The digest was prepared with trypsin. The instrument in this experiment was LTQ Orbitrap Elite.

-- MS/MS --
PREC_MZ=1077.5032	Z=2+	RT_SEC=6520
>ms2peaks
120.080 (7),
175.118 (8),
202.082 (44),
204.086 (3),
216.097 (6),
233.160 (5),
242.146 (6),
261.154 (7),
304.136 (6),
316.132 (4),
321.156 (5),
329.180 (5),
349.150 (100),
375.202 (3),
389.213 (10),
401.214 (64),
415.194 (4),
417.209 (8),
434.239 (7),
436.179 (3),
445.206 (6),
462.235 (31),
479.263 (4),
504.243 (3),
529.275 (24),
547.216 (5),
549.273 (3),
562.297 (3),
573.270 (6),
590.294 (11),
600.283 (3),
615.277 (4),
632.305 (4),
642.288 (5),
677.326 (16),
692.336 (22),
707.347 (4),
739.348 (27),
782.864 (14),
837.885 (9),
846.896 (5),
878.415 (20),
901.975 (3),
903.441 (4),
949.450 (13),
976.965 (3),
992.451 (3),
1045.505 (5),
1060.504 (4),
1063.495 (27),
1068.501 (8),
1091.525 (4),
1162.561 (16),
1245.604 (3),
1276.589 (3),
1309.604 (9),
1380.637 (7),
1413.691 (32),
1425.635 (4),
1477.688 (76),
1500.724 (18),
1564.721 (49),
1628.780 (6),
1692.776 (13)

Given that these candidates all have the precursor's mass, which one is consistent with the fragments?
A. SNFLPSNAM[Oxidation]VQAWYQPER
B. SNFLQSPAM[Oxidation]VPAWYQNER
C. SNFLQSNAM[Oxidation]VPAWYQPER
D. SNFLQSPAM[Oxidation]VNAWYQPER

Which one? D, SNFLQSPAM[Oxidation]VNAWYQPER.

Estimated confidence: 99%
Ions assigned: y1 at 175.118, y3 at 401.214, y4 at 529.275, y5 at 692.336, y6 at 878.415, y7 at 949.450, y8 at 1063.495, y9 at 1162.561, y10 at 1309.604, y11 at 1380.637, y12 at 1477.688, y12++ at 739.348, y13 at 1564.721, y13++ at 782.864, y14 at 1692.776, y14++ at 846.896, y15++ at 903.441, y16++ at 976.965, b2 at 202.082, b3 at 349.150, b4 at 462.235, b5 at 590.294, b6 at 677.326, b9 at 992.451, b10 at 1091.525, b12 at 1276.589, y10-CH4SO at 1245.604, y12-CH4SO at 1413.691, y12-CH4SO++ at 707.347, y13-CH4SO at 1500.724, y14-CH4SO at 1628.780, y14-H2O++ at 837.885, b4-NH3 at 445.206, b5-NH3 at 573.270, a3 at 321.156, a4 at 434.239, a5 at 562.297, p-CH4SO++ at 1045.505, p-H2O++ at 1068.501, internal QS at 216.097, internal PAM[Oxidation] at 316.132, internal LQS at 329.180, internal NFL at 375.202, internal PAM[Oxidation]VNA at 600.283, immonium F at 120.080